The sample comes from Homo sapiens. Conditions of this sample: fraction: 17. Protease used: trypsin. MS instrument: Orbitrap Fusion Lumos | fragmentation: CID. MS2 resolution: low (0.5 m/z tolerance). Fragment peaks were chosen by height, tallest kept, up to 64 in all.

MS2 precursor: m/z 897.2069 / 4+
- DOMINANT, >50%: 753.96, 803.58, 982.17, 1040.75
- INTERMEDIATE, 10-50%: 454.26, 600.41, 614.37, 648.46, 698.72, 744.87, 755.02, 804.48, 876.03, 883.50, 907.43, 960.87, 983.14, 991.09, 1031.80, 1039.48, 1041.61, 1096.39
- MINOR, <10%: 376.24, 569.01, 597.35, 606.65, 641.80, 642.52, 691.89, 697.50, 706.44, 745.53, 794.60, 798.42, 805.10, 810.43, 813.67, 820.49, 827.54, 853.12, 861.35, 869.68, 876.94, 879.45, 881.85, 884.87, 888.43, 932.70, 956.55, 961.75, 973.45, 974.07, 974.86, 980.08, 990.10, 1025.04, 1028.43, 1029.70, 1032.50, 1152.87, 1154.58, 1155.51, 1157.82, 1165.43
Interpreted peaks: y1 +K[TMT6plex] at 376.24, y4 +GSQ at 648.46, y6 +N[Deamidated]G at 820.49, y7 +S at 907.43, y7++ at 454.26, y12++ at 753.96, y13++ +V at 803.58, y14++ +V at 853.12, y17++ +NGS at 982.17, y18++ +D at 1039.48, y19++ +L at 1096.39, b4 at 614.37, b6 +PV at 810.43, b9 +NTE at 1154.58, b15++ at 869.68, b18++ +GSV at 991.09, b19++ +V at 1040.75, b17-H2O++ at 932.70, b19-H2O++ at 1031.80, b9 13C at 1155.51
Peptide matches:
#1 [TMT6plex]-AELAPVNTEGALLDNGSVVPNC[Carbamidomethyl]DISN[Deamidated]GGSQK[TMT6plex]	70%
#2 [TMT6plex]-AELAPVNTEGALLDNGSVVPNC[Carbamidomethyl]DISNGGSQ[Deamidated]K[TMT6plex]	10%
Too few site-determining ions to place the modification firmly.